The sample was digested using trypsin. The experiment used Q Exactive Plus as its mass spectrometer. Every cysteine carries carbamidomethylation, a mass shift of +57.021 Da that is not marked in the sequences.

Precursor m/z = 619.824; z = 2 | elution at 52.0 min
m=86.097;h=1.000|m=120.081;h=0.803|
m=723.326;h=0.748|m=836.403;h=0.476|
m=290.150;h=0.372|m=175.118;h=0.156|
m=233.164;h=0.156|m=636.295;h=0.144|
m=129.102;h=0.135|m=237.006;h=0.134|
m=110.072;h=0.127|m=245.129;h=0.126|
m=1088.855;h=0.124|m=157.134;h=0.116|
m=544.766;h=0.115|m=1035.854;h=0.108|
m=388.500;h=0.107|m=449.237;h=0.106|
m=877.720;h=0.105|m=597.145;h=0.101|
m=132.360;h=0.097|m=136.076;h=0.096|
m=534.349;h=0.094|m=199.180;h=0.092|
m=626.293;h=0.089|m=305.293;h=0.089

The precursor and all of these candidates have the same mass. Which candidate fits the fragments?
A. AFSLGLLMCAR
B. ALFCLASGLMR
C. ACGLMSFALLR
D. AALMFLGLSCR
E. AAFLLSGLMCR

Result: E, AAFLLSGLMCR. Matching b and y ions: 1 for A, 1 for B, 1 for C, 1 for D and 5 for E.

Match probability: 99%
Ions assigned:
| m/z | ion |
|---|---|
| 86.097 | imm(L/I) |
| 120.081 | imm(F) |
| 175.118 | y1 |
| 290.150 | b3 |
| 636.295 | y5 |
| 723.326 | y6 |
| 836.403 | y7 |